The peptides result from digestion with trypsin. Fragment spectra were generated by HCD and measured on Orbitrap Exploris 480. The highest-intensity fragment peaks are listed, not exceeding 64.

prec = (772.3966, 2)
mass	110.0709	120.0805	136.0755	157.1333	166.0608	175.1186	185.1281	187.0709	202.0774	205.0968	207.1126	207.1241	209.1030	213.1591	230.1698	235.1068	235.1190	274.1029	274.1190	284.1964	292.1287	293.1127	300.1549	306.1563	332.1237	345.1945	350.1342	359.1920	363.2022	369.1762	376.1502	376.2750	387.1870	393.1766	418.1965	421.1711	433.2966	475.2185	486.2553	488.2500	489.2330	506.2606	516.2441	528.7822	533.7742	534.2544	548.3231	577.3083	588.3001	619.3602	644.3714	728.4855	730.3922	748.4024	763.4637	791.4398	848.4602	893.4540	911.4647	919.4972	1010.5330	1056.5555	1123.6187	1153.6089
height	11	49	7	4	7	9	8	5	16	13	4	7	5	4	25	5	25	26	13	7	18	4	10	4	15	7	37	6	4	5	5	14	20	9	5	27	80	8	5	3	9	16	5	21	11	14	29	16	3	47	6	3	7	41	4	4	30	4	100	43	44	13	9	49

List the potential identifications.
FSDALVYEADGK[+229.1629]
Confidence: secure

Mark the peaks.
imm(F) 120.0805, imm(Y) 136.0755, internal AL-CO 157.1333, internal AL 185.1281, internal DA 187.0709, a2 207.1126, internal LV 213.1591, whole tag 230.1698, b2 235.1068, internal SDA 274.1029, internal ALV 284.1964, internal YE 293.1127, internal DAL 300.1549, b3-H2O 332.1237, b3 350.1342, y1 376.2750, internal SDAL 387.1870, a4 393.1766, b4 421.1711, y2 433.2966, a5 506.2606, b5-H2O 516.2441, b5 534.2544, y3 548.3231, y4 619.3602, y5-H2O 730.3922, y5 748.4024, y6-H2O 893.4540, y6 911.4647, y7 1010.5330, y8 1123.6187

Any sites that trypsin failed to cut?
There are none.

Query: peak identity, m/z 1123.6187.
It is y8 at m/z 1123.6187: the last 8 residues (LVYEADGK), charge 1+.

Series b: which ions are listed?
b2, b3, b4 and b5.

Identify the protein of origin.
Phenylalanine--tRNA ligase beta subunit (pheT, A0A411DMG8, Chryseobacterium indologenes), residues 648 to 659.